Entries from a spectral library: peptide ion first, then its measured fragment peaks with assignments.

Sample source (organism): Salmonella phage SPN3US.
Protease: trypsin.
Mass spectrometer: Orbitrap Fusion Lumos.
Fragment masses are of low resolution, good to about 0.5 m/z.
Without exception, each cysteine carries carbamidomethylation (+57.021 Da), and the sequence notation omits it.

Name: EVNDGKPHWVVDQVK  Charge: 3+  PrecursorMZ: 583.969
110.1 29 [imm. H]; 120.1 16; 129.1 61 [y1-H2O]; 130.1 35; 136.1 14;
143.2 11; 147.2 41 [y1]; 159.1 32 [imm. W]; 169.2 12; 171.2 24;
175.1 26; 183.2 66; 185.2 16; 186.2 24; 187.2 17;
199.2 20; 200.2 12; 201.2 100 [a2]; 207.3 15; 211.2 19 [b2-H2O];
213.2 12; 221.2 28; 228.1 16 [y2-H2O]; 229.2 21 [b2 or y2-NH3]; 230.1 16;
235.2 53; 244.2 17; 246.2 17 [y2]; 249.2 18; 258.2 16;
270.1 12; 283.1 13; 301.2 14; 311.2 15; 325.2 17 [b3-H2O];
343.2 18 [b3]; 356.2 15 [y3-H2O]; 357.2 17 [y3-NH3]; 374.3 13 [y3]; 442.2 12;
467.4 12; 489.3 17 [y4]; 499.3 14; 505.9 19 [y8++]; 511.2 27;
512.3 16; 520.2 13; 523.3 13; 554.4 41 [y9++]; 556.3 12;
566.3 36; 567.3 17; 574.6 12; 575.3 25; 588.3 27 [y5];
639.3 15; 640.3 14; 646.7 15 [y11++]; 687.4 27 [y6]; 704.3 15 [y12++];
752.6 12; 761.4 21 [y13++]; 873.4 27 [y7]; 1107.5 29 [y9]
Confidence: secure

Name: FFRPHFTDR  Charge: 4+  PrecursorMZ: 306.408
103.0 6; 104.0 1; 110.0 10 [imm. H]; 112.1 3; 115.1 4;
116.1 2; 120.1 100 [imm. F]; 121.1 10; 129.1 4; 130.1 3;
147.1 2; 157.1 2; 158.0 4; 166.1 2; 175.1 16 [y1];
176.0 3; 185.1 3; 195.1 2; 198.5 1; 207.1 3;
212.1 5; 213.1 2; 217.1 3; 221.1 2; 226.2 3;
235.1 3; 245.1 2; 249.2 2; 254.1 1; 255.0 2;
255.7 40; 256.8 2; 267.1 2; 268.2 2; 269.7 4;
271.1 3; 272.1 2; 273.0 4; 282.1 2; 285.1 2;
287.1 10; 288.2 3; 290.1 5 [y2]; 304.2 4; 329.3 7;
338.2 3; 347.2 2; 353.2 2; 359.2 1; 363.2 2;
373.1 2; 374.1 3; 379.2 2; 380.2 1; 391.1 16 [y3];
392.1 3 [y3 iso1]; 401.2 1; 494.2 1; 510.2 8; 511.3 2;
520.2 2; 521.1 2; 538.2 17 [y4 or y8++]; 539.2 5
Confidence: secure

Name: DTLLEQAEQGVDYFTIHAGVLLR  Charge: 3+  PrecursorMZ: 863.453
120.1 45 [imm. F]; 129.1 24; 136.1 20 [imm. Y]; 175.1 49 [y1]; 183.2 23;
187.1 25; 199.1 35; 201.2 20 [y3++]; 217.2 24 [b2]; 219.2 19;
227.2 23; 240.2 32; 244.1 60; 245.1 24; 258.2 26;
297.1 17; 301.3 17; 311.2 40; 312.1 100 [b3-H2O]; 329.2 28;
330.2 44 [b3]; 341.2 17; 353.2 18; 373.2 18; 383.1 19 [y7++ or y3-H2O];
387.3 22; 414.2 20; 415.3 19; 442.3 20; 443.3 27 [b4];
458.3 29; 473.2 20; 528.5 24; 557.4 60 [y5]; 573.4 26;
600.2 22; 607.5 40; 623.1 35; 625.3 20; 628.4 42 [y6];
636.5 32; 645.5 23 [y11++]; 663.9 20; 672.4 36; 702.6 20;
707.8 31; 727.4 18; 762.4 23; 765.5 56 [y7]; 780.8 24 [y14++];
799.4 75; 800.5 19; 836.6 17; 844.9 19 [y15++]; 878.6 24 [y8];
882.5 21; 979.6 39 [y9]; 1126.7 26 [y10]; 1131.6 43; 1207.6 37 [b22++];
1213.6 59; 1214.5 32; 1271.6 25; 1404.6 18 [y12]
Confidence: secure

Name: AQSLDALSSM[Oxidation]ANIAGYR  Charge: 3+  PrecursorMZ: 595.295
110.2 9; 120.1 10; 129.3 9; 136.1 14 [imm. Y]; 143.1 9;
147.2 9; 155.1 45; 157.1 11 [y1-H2O]; 166.1 10; 171.2 12;
173.2 17; 175.1 21 [y1]; 183.2 35; 185.2 13; 187.1 12;
199.2 9; 200.2 59 [b2]; 201.2 17; 229.3 9; 235.1 10;
240.2 10; 268.2 27; 269.2 25; 287.2 13 [b3]; 300.1 15;
316.2 24; 321.2 8; 337.3 13; 339.2 19; 340.2 9;
357.2 9; 369.2 17; 387.2 24; 395.2 38 [y3]; 427.3 9;
449.3 9 [y4-NH3]; 466.3 100 [y4]; 472.2 9; 482.4 18; 492.5 8;
498.2 12 [b5-NH3]; 500.3 10; 515.3 8 [b5]; 567.3 12; 568.2 9;
577.3 17; 578.3 10; 579.4 33 [y5]; 586.3 20 [b6]; 676.4 9 [y6-NH3];
693.4 53 [y6]; 737.4 11; 738.4 15; 747.4 8 [y7-NH3]; 764.4 59 [y7];
847.5 12; 851.5 17; 911.6 13 [y8]; 921.6 8; 922.5 23;
934.5 13; 998.5 16 [y9]; 1021.5 20; 1085.5 23 [y10]
Confidence: secure